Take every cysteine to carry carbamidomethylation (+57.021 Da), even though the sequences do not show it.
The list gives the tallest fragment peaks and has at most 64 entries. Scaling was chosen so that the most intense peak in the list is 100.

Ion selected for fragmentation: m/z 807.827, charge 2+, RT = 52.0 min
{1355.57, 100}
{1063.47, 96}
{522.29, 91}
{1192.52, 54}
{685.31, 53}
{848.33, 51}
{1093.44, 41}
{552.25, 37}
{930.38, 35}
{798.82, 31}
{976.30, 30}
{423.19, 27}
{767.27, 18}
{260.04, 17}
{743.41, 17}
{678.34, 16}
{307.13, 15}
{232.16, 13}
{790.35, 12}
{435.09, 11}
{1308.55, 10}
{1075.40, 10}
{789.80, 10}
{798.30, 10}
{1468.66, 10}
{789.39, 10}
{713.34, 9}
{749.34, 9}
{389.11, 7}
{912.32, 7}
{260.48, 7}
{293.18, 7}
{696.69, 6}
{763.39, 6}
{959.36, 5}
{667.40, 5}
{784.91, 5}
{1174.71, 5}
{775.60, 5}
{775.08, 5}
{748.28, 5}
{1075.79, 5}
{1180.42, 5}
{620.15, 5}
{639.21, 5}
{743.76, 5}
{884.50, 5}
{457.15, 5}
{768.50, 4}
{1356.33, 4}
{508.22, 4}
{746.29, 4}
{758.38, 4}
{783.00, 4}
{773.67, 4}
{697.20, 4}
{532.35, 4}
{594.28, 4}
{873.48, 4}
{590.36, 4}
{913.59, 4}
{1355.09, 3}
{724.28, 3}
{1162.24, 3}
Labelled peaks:
232.16 → a2
260.04 → b2
307.13 → y2
423.19 → b3
435.09 → y3
522.29 → y4
532.35 → y8(2+)
552.25 → b4
639.21 → b5
667.40 → y5-H2O
678.34 → y10(2+)
685.31 → y5
749.34 → b6-H2O
767.27 → b6
798.82 → precursor-H2O(2+)
848.33 → y6
912.32 → b7-H2O
930.38 → b7
959.36 → y7-NH3
976.30 → y7
1063.47 → y8
1075.40 → b8-H2O
1093.44 → b8
1180.42 → b9
1192.52 → y9
1308.55 → b10
1355.57 → y10
1468.66 → b11
Call: CVYESQYYSQCK
Confidence: 0.99
Modified residues: only the fixed ones | Calculated monoisotopic mass: 1613.6490 Da | Bonds covered: 10 of 11 | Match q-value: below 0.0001 | Protein: CBM1 domain-containing protein (AB1Y20_011155, A0AB34IL09) | Observed mass: 1613.639 Da | Stretches of unproven order: C1-V2

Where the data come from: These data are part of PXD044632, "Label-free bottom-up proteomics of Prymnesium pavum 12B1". Sample origin: Prymnesium parvum. Experimental condition: strain: 12B1; material: lyophilized cell pellet; extract: tryptic peptides (urea/SDS lysate). Protease used: trypsin. Spectra from Orbitrap Fusion, fragmentation method CID. The fragment scans are low resolution (about ±0.5 m/z).